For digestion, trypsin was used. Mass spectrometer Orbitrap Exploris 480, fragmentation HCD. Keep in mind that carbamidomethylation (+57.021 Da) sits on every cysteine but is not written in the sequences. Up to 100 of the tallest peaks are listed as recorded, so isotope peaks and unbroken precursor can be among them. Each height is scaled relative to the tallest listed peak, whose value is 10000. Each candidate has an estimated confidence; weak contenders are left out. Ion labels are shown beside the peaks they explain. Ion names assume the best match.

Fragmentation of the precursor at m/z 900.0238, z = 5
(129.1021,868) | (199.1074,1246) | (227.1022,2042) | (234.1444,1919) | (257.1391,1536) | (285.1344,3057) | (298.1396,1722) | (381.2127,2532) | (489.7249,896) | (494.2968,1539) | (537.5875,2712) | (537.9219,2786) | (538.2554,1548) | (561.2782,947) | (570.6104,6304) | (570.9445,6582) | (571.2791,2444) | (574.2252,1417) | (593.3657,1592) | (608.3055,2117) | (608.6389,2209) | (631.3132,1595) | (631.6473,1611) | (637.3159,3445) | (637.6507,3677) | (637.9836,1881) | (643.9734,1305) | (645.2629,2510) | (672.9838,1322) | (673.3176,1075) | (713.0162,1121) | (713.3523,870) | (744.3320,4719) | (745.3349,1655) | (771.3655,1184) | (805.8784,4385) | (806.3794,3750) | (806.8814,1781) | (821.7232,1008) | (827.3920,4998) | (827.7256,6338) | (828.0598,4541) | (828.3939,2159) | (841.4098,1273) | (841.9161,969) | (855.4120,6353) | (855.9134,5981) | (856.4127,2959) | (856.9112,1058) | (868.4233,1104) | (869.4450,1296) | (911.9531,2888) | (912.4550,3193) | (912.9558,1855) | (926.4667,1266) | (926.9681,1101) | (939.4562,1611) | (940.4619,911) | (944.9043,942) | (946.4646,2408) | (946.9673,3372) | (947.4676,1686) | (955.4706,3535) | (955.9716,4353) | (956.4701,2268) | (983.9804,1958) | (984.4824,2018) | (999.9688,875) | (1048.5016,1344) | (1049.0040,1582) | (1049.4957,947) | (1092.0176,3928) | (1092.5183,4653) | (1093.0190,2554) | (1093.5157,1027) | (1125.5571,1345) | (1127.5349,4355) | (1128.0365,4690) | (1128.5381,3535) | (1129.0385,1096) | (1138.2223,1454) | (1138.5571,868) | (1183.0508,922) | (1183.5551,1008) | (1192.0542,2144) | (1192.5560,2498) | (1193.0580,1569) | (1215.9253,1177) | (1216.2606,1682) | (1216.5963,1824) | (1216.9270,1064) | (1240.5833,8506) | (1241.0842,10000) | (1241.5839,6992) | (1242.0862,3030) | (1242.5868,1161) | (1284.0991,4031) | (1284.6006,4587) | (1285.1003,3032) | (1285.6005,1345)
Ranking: not identified
Measured neutral mass: 4495.083 Da